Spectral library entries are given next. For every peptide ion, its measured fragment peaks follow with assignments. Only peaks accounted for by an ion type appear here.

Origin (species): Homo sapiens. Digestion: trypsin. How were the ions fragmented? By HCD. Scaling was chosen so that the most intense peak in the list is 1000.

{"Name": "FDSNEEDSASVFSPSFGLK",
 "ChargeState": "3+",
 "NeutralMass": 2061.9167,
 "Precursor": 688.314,
 "mz_values": [147.113, 159.113, 185.092, 235.107, 263.103, 317.220, 324.691, 464.287, 648.375, 735.406, 864.464, 882.476, 981.546, 1068.577],
 "intensity_values": [302, 119, 99, 180, 105, 110, 142, 111, 706, 600, 94, 1000, 102, 137],
 "ann": ["y1", "y3²⁺", "int. SP", "a2", "b2", "y3", "y6²⁺", "y4", "y6", "y7", "y8-H2O", "y8", "y9", "y10"]}
How sure: confident, 99%

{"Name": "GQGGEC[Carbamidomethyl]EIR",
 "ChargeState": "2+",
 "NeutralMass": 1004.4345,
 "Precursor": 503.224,
 "mz_values": [84.045, 86.097, 101.072, 102.056, 112.088, 158.093, 169.061, 175.119, 186.088, 226.083, 288.204, 417.247, 465.709, 577.277, 763.342, 820.363],
 "intensity_values": [258, 360, 190, 175, 187, 149, 832, 626, 804, 131, 397, 178, 127, 422, 214, 1000],
 "ann": ["imm. E-H2O", "imm. L/I", "imm. Q", "imm. E", "imm. R-NH3", "a2", "b2-NH3", "y1", "b2", "b3-NH3", "y2", "y3", "y8-H2O²⁺", "y4", "y6", "y7"]}
How sure: confident, 99%

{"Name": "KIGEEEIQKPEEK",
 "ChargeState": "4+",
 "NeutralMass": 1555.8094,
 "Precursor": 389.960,
 "mz_values": [129.103, 130.087, 141.103, 147.113, 258.146, 276.156, 356.147, 370.701, 371.193, 428.253, 502.252, 557.296, 630.347],
 "intensity_values": [1000, 250, 69, 381, 156, 182, 81, 142, 265, 77, 422, 69, 124],
 "ann": ["y1-H2O", "y1-NH3", "b3-H2O²⁺", "y1", "y2-H2O", "y2", "int. PEE", "y6-H2O²⁺", "y6-NH3²⁺", "b4", "y4", "b5", "y5"]}
How sure: confident, 99%